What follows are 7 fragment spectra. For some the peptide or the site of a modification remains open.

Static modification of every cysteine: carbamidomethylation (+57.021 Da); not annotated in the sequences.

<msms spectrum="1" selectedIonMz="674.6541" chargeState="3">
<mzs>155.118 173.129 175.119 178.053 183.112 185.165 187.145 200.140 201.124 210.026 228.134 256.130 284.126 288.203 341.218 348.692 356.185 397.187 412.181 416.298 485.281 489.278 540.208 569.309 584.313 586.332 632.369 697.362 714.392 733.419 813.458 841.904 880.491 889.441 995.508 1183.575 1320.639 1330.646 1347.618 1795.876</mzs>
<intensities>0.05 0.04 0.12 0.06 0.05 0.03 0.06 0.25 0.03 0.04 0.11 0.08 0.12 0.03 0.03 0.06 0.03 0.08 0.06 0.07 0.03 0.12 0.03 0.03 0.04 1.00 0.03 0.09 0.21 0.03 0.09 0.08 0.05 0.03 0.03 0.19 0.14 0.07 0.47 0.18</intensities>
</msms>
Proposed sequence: no peptide assigned
Neutral mass: 2020.940 Da

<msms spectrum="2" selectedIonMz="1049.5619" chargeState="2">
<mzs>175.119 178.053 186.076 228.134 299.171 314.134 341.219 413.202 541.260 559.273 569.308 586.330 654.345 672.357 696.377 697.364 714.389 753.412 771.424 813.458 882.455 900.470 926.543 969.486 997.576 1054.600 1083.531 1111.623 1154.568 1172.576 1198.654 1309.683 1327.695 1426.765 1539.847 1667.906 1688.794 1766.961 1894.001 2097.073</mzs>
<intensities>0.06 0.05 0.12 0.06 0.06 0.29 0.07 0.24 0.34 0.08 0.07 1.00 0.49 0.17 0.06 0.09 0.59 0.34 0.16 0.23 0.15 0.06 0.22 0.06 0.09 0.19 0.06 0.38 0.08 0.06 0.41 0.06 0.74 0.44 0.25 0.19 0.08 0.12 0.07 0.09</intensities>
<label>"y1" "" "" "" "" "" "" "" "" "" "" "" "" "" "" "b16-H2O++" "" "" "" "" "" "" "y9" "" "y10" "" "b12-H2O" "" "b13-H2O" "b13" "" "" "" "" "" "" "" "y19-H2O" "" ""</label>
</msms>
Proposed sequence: EALAALSGGHGHAPAAGVLSRR 0.60
Neutral mass: 2097.109 Da

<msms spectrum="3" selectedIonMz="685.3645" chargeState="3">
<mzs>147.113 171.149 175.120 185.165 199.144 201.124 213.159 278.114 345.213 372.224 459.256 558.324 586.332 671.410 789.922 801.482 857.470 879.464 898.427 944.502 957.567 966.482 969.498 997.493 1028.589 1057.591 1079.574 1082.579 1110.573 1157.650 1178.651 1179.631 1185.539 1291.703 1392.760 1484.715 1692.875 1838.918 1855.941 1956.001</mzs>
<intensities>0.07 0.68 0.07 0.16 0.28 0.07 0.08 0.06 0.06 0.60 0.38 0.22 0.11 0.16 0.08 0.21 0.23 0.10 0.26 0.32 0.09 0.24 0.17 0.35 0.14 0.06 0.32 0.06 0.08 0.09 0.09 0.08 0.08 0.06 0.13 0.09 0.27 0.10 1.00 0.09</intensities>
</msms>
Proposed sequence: none found
Neutral mass: 2053.072 Da

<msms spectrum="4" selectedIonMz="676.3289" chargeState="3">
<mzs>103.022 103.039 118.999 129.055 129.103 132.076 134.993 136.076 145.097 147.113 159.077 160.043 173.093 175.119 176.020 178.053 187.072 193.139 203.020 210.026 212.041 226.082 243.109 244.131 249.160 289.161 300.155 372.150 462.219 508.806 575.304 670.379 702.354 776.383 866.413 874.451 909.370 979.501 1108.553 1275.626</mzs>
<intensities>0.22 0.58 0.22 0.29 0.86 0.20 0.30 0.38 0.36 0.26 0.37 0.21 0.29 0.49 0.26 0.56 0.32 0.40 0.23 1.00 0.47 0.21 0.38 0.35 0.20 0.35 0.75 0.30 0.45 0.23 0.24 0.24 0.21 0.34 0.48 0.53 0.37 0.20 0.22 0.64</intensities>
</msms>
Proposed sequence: no peptide assigned
Neutral mass: 2025.965 Da

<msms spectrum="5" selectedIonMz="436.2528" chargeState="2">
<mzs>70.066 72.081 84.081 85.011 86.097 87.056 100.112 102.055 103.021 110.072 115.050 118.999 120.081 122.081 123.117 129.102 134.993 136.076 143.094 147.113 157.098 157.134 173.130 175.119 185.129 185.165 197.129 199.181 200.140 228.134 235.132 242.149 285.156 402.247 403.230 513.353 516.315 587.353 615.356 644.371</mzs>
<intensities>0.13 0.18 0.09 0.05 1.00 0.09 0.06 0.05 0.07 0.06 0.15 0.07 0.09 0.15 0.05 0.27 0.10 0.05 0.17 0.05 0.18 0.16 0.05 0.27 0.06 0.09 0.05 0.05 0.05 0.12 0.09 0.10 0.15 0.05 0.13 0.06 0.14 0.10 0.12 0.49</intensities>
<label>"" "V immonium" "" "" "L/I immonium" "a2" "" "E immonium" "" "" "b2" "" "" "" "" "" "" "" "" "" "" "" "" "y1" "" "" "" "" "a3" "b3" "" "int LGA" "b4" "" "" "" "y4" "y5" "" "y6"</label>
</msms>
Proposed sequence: GGLGAVELR 0.75
Neutral mass: 870.491 Da

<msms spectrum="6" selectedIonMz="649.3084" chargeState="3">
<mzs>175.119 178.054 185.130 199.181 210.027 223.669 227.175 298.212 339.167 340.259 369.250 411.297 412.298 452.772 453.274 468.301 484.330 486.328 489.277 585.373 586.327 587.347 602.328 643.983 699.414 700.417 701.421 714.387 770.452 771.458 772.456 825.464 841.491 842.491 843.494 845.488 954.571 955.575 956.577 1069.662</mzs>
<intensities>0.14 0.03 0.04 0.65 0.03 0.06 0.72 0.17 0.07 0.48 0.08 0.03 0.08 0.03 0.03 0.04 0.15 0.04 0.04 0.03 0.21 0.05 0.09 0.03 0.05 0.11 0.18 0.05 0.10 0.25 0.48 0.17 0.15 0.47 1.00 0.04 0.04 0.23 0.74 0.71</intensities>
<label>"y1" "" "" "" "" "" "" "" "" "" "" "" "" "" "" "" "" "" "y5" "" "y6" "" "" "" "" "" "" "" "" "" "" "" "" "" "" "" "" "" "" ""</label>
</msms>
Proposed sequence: GGGGGGGVLVDGM(+15.99)DASGPGSGLR 0.50
Neutral mass: 1944.903 Da

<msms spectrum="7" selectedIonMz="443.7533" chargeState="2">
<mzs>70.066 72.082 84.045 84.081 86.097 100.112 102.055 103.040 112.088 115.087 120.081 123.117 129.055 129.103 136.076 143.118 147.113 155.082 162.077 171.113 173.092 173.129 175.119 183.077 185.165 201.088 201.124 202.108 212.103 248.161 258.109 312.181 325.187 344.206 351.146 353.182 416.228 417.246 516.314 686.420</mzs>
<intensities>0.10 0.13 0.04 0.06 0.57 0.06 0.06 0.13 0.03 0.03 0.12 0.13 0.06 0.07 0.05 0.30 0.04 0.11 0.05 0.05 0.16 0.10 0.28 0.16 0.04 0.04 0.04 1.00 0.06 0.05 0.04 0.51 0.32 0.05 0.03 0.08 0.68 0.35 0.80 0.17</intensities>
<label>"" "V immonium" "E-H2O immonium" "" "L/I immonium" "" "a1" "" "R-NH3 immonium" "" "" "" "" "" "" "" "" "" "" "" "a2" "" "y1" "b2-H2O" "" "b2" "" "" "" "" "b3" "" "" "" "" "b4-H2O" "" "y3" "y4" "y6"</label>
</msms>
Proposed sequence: EAGIVLER 0.75
Neutral mass: 885.492 Da

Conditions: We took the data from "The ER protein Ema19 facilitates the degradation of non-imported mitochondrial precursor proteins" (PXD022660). The study covers Chlamydomonas reinhardtii and Saccharomyces cerevisiae. The digesting enzyme was trypsin. Spectra were acquired on Q Exactive HF. Fragment peaks have been charge-reduced to 1+ wherever their charge could be determined.